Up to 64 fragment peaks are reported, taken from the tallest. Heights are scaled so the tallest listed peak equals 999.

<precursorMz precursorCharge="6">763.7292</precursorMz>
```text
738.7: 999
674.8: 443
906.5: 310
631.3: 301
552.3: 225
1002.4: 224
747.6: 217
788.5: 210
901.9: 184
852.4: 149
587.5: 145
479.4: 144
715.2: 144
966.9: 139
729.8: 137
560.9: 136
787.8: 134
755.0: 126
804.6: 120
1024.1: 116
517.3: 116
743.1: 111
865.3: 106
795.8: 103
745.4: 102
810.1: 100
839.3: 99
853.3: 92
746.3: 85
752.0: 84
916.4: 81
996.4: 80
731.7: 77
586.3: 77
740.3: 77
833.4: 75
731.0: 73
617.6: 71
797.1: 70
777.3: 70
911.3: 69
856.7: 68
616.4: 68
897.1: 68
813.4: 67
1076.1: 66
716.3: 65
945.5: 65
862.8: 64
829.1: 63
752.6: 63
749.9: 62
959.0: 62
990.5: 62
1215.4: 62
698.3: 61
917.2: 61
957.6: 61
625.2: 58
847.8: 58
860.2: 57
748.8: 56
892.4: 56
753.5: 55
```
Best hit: K[+229.1629]DIENQYETQITQIEHEVSSSGQEVQSSAK[+229.1629]EVTQLR
P(correct): 55%
Also possible: [+229.1629]-KDIENQYETQITQIEHEVSSSGQEVQSSAK[+229.1629]EVTQLR 45%
Localization is not certain.
Protein: Keratin, type I cytoskeletal 9 (KRT9, P35527)
Position in protein: 339-374
Interpreted peaks (top candidate): {"y11^2": 738.7, "y10^2": 674.8, "y9^2": 631.3, "y13^2": 852.4, "y8^2": 587.5, "b6^2": 479.4, "b7^2": 560.9, "y4": 517.3, "y6": 745.4, "y21^3 or b19^3": 839.3, "b22^3 or y14^2": 916.4, "b3": 586.3, "y5": 616.4, "b6": 957.6}

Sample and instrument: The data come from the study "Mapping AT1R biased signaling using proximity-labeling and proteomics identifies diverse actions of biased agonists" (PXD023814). The sample originates from Homo sapiens. Conditions of this sample: material: cells (streptavidin-enriched proximity-labeled proteins); genotype: doxycycline-inducible AT1R-APEX overexpression; extract: biotin-streptavidin enrichment; method: TMT multiplexed labeling, Orbitrap. The protease used was trypsin. Method used for fragmentation: CID. Fragment tolerance: 0.5 m/z.